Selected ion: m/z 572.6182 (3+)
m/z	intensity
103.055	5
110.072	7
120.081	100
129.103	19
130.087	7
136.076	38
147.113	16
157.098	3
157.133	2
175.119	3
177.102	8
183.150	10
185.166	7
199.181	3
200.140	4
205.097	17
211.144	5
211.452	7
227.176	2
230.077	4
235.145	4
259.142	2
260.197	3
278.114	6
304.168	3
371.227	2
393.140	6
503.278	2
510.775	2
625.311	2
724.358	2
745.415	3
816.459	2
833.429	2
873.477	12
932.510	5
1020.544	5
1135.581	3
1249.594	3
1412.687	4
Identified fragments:
y1 +K 147.11
y2 +L 260.20
y4 +DQ 503.28
y6 +NK 745.42
y7 +A 816.46
y8 +G 873.48
y9 +F 1020.54
y9++ 510.78
y10 +D 1135.58
y11 +N 1249.59
y11++ 625.31
y12 +Y 1412.69
b2 +FG 205.10
b3 +V 304.17
y1-H2O 129.10
y1-NH3 130.09
y3-NH3 371.23
a2 177.10
GV internal 157.10
ND internal 230.08
YN internal 278.11
YND internal 393.14
immonium F 120.08
immonium Y 136.08
Shortlist:
- FGVYNDFGANKDQLK (99%)
Modified residues: none; Matched intensity: 79%; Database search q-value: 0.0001; Neutral mass: 1714.833 Da

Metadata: The origin of the sample is Bacillus subtilis subsp. subtilis str. 168. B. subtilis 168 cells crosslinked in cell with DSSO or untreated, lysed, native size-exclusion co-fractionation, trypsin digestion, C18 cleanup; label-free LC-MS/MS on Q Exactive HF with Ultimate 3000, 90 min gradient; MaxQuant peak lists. Experimental condition: strain: 168. enzyme=trypsin.